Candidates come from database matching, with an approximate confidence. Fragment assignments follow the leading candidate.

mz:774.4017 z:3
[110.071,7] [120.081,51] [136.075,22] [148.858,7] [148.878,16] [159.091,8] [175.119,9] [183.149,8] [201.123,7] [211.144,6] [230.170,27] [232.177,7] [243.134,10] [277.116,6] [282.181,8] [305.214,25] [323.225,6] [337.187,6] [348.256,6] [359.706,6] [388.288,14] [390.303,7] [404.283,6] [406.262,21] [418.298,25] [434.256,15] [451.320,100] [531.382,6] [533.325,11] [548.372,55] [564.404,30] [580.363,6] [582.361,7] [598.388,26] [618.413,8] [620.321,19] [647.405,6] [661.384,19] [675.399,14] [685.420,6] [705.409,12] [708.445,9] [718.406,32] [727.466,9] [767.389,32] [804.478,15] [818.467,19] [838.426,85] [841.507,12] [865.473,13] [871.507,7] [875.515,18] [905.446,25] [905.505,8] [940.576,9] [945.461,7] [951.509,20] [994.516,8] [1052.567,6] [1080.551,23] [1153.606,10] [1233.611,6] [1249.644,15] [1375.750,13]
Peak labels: 120.081 [immonium F]; 136.075 [immonium Y]; 305.214 [intact tag]; 406.262 [a1]; 434.256 [b1]; 451.320 [y1]; 533.325 [b2]; 598.388 [y2]; 661.384 [b3]; 718.406 [b4]; 818.467 [y4]; 865.473 [b5]; 905.505 [y5]; 994.516 [b6]; 1052.567 [y6]
Possible identities:
* (tmtpro)-EVQGFESSTFSGYFK(tmtpro) (99%)
Calculated monoisotopic mass: 2320.1873 Da | Matched intensity: 36% | Backbone bonds with an ion: 11 of 14 | Protein: Gelsolin (Gsn, P13020) | Protein positions: 146-160 | Neutral mass: 2320.183 Da

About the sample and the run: Origin (species): Mus musculus. Conditions of this sample: material: chondrocytes; extract: total protein (unenriched); fraction: 07. Peptides were produced with trypsin as the protease. What were the spectra measured on? Orbitrap Fusion Lumos.